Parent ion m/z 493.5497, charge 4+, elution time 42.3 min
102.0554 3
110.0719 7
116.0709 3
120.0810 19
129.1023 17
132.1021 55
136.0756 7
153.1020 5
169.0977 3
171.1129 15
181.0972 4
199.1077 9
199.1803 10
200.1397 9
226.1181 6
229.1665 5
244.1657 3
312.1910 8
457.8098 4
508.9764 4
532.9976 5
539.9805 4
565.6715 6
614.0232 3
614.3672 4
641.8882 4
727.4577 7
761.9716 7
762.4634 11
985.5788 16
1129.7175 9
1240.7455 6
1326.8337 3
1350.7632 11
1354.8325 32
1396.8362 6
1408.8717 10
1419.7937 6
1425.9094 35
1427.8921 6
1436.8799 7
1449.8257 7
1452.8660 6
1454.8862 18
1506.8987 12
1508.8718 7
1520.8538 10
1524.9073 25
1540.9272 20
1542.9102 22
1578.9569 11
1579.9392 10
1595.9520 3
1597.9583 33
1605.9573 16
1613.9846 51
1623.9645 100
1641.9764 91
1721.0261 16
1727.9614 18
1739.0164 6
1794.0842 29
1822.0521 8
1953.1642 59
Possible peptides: {"LIVRYTRKVPQVSTPTL": 0.90}
PTMs: none; Calculated monoisotopic mass: 1970.1677 Da; Precursor error: +1.0 ppm; Share of listed intensity explained: 52%; Cleavages seen: 7 of 16; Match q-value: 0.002; Observed mass: 1970.170 Da; Stretches of unproven order: L1-V9, P10-Q11
Annotation: y1 132.1021; b9 1129.7175; b11 1354.8325; b12++ 727.4577; b13 1540.9272; b14 1641.9764; b15 1739.0164; b16+++ 614.0232; y3-H2O 312.1910; y15-NH3 1727.9614; b12-NH3 1436.8799; b13-H2O++ 761.9716; b13-NH3++ 762.4634; b14-H2O 1623.9645; b15-H2O 1721.0261; b16-H2O 1822.0521; a2 199.1803; a11 1326.8337; a14 1613.9846; int(TP-CO) 171.1129; int(TP-H2O) 181.0972; int(TP) 199.1077; int(PQ) 226.1181; imm Y 136.0756

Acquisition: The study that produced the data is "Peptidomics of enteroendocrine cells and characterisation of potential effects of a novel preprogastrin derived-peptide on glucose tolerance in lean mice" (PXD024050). Derived from Mus musculus. Was there a digestion step? No, the peptides were measured without protease treatment. The data come from Q Exactive.